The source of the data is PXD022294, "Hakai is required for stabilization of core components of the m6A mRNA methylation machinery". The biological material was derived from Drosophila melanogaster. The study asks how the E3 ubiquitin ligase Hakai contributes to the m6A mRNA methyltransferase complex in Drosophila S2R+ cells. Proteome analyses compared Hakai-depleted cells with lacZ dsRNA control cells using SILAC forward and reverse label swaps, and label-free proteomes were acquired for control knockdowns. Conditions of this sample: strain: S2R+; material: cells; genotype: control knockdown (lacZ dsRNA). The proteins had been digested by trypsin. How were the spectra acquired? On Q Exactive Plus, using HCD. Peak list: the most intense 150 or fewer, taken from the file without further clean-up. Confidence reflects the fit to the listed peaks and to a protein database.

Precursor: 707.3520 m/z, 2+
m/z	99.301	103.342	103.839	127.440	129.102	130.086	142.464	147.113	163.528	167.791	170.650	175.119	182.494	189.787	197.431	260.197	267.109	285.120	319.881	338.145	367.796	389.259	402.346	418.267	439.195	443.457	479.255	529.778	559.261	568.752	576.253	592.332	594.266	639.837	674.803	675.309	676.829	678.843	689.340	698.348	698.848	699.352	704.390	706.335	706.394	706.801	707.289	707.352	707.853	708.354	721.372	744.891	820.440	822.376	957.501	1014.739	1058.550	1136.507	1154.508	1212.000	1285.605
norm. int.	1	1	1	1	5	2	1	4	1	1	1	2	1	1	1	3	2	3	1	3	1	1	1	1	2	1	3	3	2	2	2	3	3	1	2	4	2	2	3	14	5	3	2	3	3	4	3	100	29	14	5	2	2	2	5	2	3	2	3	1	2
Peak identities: 147.11 y1, 260.20 y2, 418.27 y4, 592.33 y6, 721.37 y7, 820.44 y8, 957.50 y9, 479.26 y9^2, 1058.55 y10, 529.78 y10^2, 285.12 b4, 594.27 b7, 822.38 b9, 1154.51 b13, 129.10 y1-H2O, 130.09 y1-NH3, 267.11 b4-H2O, 338.15 b5-H2O, 439.20 b6-H2O, 576.25 b7-H2O, 1136.51 b13-H2O, 568.75 b13-H2O^2, 698.35 precursor-H2O^2, 707.35 precursor^2, 698.85 precursor-H2O^2 iso1, 699.35 precursor-H2O^2 iso2, 707.85 precursor^2 iso1, 708.35 precursor^2 iso2
ID: (+26)-GGGSATHVESSGTLK
Reliability: 70%
Measured neutral mass: 1412.689 Da